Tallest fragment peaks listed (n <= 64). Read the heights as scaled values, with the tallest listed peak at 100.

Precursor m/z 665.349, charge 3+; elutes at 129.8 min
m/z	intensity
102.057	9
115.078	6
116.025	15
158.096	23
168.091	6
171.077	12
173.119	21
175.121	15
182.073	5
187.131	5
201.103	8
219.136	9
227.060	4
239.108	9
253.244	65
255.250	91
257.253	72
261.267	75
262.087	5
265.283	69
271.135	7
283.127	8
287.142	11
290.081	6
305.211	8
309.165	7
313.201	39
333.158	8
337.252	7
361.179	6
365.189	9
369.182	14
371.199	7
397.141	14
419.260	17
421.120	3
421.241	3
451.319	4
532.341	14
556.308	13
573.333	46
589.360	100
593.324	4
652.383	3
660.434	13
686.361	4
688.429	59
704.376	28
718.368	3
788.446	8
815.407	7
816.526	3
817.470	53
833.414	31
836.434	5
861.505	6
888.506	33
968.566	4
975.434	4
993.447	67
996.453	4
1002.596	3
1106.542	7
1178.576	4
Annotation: 175.121 = y1 | 262.087 = internal C(cam)E-CO | 290.081 = internal C(cam)E | 305.211 = intact tag | 419.260 = b1 | 421.120 = internal C(cam)EM | 532.341 = b2 | 556.308 = y5-NH3 | 573.333 = y5 | 589.360 = b3 | 660.434 = a4 | 686.361 = y6-H2O | 688.429 = b4 | 704.376 = y6 | 815.407 = y7-H2O | 817.470 = b5 | 833.414 = y7 | 888.506 = b6 | 975.434 = y8-H2O | 993.447 = y8 | 1106.542 = y9
Proposed peptide: (tmtpro)-NLGVEAIC(cam)EMPSLTR
Certainty: confident
Modified residues: a TMTpro tag on the N-terminus and carbamidomethylation on C8 | Elemental formula: C78[13C]7H145N21[15N]2O27S2 | Theoretical neutral mass: 1993.0297 Da | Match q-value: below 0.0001 | Taxon: Cricetulus griseus | Precursor neutral mass: 1993.025 Da

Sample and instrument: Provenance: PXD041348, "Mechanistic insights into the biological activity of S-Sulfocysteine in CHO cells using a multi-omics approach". organism=Cricetulus griseus. Sample details: run type: fraction series; strain: CHO-K1 GS; material: cells; extract: tryptic peptides, high pH reversed-phase fraction; fraction: fraction 3. Proteolytic enzyme: trypsin. Note that the instrument was timsTOF Pro.